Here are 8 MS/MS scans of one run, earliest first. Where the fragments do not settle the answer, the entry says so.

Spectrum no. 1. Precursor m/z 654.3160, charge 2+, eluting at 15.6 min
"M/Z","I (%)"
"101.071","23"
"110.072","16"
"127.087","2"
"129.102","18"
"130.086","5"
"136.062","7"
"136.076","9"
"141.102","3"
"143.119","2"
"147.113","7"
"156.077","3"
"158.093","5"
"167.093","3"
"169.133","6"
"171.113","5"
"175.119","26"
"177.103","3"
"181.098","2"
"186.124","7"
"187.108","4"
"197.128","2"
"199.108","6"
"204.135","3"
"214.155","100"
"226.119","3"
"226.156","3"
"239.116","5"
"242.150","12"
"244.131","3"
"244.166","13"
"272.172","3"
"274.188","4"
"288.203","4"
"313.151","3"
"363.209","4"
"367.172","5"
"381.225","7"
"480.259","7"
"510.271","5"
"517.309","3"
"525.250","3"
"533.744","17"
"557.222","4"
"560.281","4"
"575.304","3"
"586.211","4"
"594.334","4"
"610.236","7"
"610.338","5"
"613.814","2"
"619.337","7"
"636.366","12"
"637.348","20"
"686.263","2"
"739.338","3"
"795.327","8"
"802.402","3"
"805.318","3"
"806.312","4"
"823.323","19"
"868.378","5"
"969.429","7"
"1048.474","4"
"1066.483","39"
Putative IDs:
1) [Carbamidomethyl]-ALPTENDEHPK (likely, 70%)
2) anything else (long shot, 30%)
Assigned peaks:
147.113: y1
244.166: y2
381.225: y3
510.271: y4
313.151: y5^2
739.338: y6
868.378: y7
969.429: y8
1066.483: y9
533.744: y9^2
242.150: b2
129.102: y1-18
130.086: y1-17
226.156: y2-18
1048.474: y9-18
101.071: a1
214.155: a2
171.113: int(PT-28)
181.098: int(PT-18)
199.108: int(PT)
557.222: int(PTEND)
686.263: int(PTENDE)
110.072: H immonium

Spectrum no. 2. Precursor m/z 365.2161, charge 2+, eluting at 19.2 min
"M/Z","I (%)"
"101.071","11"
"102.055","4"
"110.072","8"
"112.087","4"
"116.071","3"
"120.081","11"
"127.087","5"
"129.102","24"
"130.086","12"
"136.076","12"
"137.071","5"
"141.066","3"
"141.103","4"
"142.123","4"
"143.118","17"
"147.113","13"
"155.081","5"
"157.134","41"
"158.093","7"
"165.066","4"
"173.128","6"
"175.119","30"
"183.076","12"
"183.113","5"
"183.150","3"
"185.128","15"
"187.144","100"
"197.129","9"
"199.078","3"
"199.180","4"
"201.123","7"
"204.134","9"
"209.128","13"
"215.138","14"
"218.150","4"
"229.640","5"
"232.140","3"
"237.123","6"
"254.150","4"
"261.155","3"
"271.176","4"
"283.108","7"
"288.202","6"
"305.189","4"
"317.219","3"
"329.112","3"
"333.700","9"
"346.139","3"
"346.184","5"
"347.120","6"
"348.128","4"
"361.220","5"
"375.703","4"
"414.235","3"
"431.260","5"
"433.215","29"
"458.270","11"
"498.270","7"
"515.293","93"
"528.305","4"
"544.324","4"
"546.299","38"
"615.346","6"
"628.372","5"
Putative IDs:
1) TLGPSVR (near certain, 98%)
Bonds covered: 5 of 6
Residues the ladder does not order: S5-V6
Assigned peaks:
175.119: y1
361.220: y3
458.270: y4
229.640: y4^2
515.293: y5
628.372: y6
215.138: b2
158.093: y1-17
498.270: y5-17
197.129: b2-18
254.150: b3-18
187.144: a2
127.087: int(GP-28)
155.081: int(GP)
112.087: R-17 immonium

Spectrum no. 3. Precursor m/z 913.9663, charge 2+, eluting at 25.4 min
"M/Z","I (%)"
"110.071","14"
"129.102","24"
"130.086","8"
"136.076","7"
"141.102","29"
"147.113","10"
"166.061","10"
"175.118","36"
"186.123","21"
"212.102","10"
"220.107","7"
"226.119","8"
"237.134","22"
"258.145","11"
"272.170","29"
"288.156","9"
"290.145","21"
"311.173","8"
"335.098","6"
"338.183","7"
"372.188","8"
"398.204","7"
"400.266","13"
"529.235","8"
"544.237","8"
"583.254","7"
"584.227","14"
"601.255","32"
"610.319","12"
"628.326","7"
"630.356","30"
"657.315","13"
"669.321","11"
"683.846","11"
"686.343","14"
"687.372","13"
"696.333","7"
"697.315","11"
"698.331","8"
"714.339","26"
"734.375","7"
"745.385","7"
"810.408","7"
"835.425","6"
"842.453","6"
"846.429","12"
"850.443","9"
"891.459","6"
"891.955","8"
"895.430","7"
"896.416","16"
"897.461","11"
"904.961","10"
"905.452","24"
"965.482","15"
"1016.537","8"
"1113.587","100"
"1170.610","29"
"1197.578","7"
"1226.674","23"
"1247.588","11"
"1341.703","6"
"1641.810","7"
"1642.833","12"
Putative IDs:
1) [Carbamidomethyl]-KGENDLPGLTDTEKPR (likely, 70%)
2) anything else (long shot, 30%)
Assigned peaks:
175.118: y1
272.170: y2
400.266: y3
630.356: y5
745.385: y6
846.429: y7
1016.537: y9
1113.587: y10
1226.674: y11
1341.703: y12
1641.810: y15
186.123: b1
372.188: b3
601.255: b5
714.339: b6
1197.578: b11
226.119: b2-17
583.254: b5-18
584.227: b5-17
696.333: b6-18
697.315: b6-17
686.343: a6
904.961: precursor-18^2
905.452: precursor-17^2
258.145: int(EK)

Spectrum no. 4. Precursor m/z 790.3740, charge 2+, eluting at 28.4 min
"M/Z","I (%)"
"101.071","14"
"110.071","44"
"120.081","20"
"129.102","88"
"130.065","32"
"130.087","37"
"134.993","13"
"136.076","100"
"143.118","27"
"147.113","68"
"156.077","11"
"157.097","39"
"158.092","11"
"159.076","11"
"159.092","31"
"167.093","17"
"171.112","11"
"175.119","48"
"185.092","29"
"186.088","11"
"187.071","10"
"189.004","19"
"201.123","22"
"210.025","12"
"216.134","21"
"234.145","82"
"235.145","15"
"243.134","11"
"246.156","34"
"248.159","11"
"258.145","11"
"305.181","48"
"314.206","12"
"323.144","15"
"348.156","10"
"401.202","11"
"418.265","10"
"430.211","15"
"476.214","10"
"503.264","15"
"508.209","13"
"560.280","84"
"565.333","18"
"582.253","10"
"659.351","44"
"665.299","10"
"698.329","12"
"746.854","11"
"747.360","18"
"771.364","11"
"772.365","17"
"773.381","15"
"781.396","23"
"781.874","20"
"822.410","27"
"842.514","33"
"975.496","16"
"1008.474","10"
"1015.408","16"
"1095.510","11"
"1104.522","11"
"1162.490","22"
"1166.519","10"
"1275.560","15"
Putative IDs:
1) SPYQEH[Carbamidomethyl]TDFLASK (likely, 75%)
2) anything else (long shot, 25%)
Assigned peaks:
147.113: y1
234.145: y2
305.181: y3
418.265: y4
565.333: y5
975.496: y8
1104.522: y9
698.329: y11^2
746.854: y12^2
185.092: b2
348.156: b3
476.214: b4
1015.408: b8
508.209: b8^2
1162.490: b9
1275.560: b10
129.102: y1-18
130.087: y1-17
216.134: y2-18
157.097: a2
159.076: int(AS)
101.071: Q immonium
110.071: H immonium
120.081: F immonium
136.076: Y immonium
747.360: y12^2 M+1

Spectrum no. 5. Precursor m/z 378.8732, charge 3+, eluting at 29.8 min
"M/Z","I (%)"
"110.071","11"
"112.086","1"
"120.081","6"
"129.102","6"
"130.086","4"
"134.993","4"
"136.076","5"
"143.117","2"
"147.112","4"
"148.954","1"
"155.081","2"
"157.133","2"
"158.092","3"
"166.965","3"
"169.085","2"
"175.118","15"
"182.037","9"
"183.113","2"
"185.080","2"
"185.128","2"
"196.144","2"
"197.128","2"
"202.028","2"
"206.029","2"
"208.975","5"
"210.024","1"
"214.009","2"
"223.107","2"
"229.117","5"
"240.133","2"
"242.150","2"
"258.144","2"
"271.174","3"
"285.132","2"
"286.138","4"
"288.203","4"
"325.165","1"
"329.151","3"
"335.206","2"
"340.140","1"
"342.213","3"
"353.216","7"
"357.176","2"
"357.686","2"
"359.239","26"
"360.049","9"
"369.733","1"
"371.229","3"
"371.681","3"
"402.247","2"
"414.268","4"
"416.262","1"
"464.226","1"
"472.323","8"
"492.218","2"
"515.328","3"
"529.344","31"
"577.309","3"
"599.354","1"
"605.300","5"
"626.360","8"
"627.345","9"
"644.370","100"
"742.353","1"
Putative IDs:
1) [Carbamidomethyl]-RDYLHFVK (toss-up, 40%)
2) RD[Carbamidomethyl]YLHFVK (long shot, 10%)
3) anything else (toss-up, 50%)
Positional isomers that this scan does not fully resolve.
Assigned peaks (first sequence):
147.112: y1
197.128: y3^2
329.151: b2
492.218: b3
605.300: b4
742.353: b5
371.681: b5^2
129.102: y1-18
130.086: y1-17
626.360: y5-17
464.226: a3
577.309: a4
110.071: H immonium
112.086: R-17 immonium
120.081: F immonium
136.076: Y immonium

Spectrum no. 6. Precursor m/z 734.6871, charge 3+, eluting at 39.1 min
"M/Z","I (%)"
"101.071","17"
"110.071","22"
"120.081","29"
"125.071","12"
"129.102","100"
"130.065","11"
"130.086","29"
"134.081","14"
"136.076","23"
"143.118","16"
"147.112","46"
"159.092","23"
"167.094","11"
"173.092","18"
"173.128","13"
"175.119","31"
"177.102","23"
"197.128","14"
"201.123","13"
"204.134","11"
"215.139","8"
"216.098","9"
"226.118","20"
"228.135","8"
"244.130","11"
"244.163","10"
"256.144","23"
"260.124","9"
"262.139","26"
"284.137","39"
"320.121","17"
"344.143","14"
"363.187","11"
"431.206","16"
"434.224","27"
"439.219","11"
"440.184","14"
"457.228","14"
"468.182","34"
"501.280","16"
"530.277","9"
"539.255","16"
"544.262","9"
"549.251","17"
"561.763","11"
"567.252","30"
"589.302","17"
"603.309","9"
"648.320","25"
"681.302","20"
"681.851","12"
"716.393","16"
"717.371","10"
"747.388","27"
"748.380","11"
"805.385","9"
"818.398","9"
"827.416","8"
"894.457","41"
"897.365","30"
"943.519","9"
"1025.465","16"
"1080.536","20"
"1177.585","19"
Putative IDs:
1) [Carbamidomethyl]-ASDHVNTDKPWFVVDATDK (likely, 70%)
2) anything else (long shot, 30%)
Assigned peaks:
147.112: y1
262.139: y2
363.187: y3
434.224: y4
549.251: y5
648.320: y6
747.388: y7
894.457: y8
1080.536: y9
1177.585: y10
589.302: y10^2
818.398: y14^2
216.098: b2
468.182: b4
567.252: b5
897.365: b8
1025.465: b9
561.763: b10^2
129.102: y1-18
130.086: y1-17
244.130: y2-18
173.092: y3-18^2
439.219: y8-17^2
440.184: b8-18^2
101.071: a1
539.255: a5
256.144: int(PW-28)
284.137: int(PW)
431.206: int(PWF)
530.277: int(PWFV)
110.071: H immonium
120.081: F immonium
159.092: W immonium

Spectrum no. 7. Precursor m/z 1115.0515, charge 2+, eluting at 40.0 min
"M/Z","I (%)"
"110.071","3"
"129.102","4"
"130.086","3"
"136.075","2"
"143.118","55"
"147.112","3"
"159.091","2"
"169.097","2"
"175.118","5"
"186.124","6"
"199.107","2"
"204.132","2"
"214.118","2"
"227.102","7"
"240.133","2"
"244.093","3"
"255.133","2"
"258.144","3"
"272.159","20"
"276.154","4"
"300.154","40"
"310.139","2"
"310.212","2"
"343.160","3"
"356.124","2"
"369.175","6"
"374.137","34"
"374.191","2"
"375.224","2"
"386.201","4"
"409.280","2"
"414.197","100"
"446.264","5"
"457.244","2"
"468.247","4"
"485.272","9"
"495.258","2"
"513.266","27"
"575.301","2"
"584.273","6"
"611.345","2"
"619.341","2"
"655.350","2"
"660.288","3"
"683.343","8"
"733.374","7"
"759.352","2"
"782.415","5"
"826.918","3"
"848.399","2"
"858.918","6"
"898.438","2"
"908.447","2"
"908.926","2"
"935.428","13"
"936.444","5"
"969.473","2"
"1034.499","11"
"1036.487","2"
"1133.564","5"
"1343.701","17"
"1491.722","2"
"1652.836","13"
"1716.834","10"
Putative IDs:
1) [Carbamidomethyl]-IENVPEM[Oxidation]PLVVSDSAEAVEK (likely, 65%)
2) IE[Carbamidomethyl]NVPEM[Oxidation]PLVVSDSAEAVEK (long shot, 10%)
3) anything else (long shot, 25%)
Positional isomers that this scan does not fully resolve.
Assigned peaks (first sequence):
147.112: y1
276.154: y2
375.224: y3
446.264: y4
575.301: y5
733.374: y7
848.399: y8
935.428: y9
1034.499: y10
1133.564: y11
1343.701: y13
1716.834: y16
858.918: y16^2
908.447: y17^2
300.154: b2
414.197: b3
513.266: b4
129.102: y1-18
130.086: y1-17
258.144: y2-18
1652.836: y16-64
826.918: y16-64^2
495.258: b4-18
143.118: a1
272.159: a2
386.201: a3
485.272: a4
186.124: int(NV-28)
199.107: int(PE-28)
214.118: int(NV)
227.102: int(PE)
244.093: int(EN)
310.212: int(PLV)
343.160: int(ENV)
356.124: int(PEM[Oxidation]-18)
374.137: int(PEM[Oxidation])
409.280: int(PLVV)
457.244: int(M[Oxidation]PLV)
584.273: int(PEM[Oxidation]PL)
683.343: int(PEM[Oxidation]PLV)

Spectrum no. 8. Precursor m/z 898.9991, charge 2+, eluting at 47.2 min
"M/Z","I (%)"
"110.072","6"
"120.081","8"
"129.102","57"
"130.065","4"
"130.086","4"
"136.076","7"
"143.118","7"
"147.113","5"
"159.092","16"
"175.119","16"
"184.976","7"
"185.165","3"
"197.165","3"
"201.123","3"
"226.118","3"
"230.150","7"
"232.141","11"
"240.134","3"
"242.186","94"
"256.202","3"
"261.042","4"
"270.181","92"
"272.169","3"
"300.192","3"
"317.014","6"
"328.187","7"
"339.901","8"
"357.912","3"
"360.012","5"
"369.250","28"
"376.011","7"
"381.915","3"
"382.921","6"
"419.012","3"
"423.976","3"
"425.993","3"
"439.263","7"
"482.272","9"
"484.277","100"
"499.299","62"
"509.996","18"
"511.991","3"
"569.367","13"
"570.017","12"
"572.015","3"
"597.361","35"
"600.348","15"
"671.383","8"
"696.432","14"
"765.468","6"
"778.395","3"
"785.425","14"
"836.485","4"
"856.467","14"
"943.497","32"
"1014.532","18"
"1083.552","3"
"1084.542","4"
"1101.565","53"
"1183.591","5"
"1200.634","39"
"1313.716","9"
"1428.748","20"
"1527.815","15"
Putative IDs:
1) [Carbamidomethyl]-VLVDIVSASANATPGLGR (likely, 70%)
2) anything else (long shot, 30%)
Assigned peaks:
175.119: y1
232.141: y2
499.299: y5
600.348: y6
671.383: y7
785.425: y8
856.467: y9
943.497: y10
1014.532: y11
1101.565: y12
1200.634: y13
1313.716: y14
1428.748: y15
1527.815: y16
270.181: b2
369.250: b3
484.277: b4
597.361: b5
696.432: b6
482.272: y5-17
1083.552: y12-18
1084.542: y12-17
836.485: b8-18
129.102: a1
242.186: a2
569.367: a5
300.192: int(IVS)
328.187: int(LVD)

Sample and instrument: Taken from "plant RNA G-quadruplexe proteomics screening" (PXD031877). Material from Arabidopsis thaliana was analysed. The sample: material: 7-day-old seedling lysate. Digestion was done with trypsin. Measured on Q Exactive HF-X.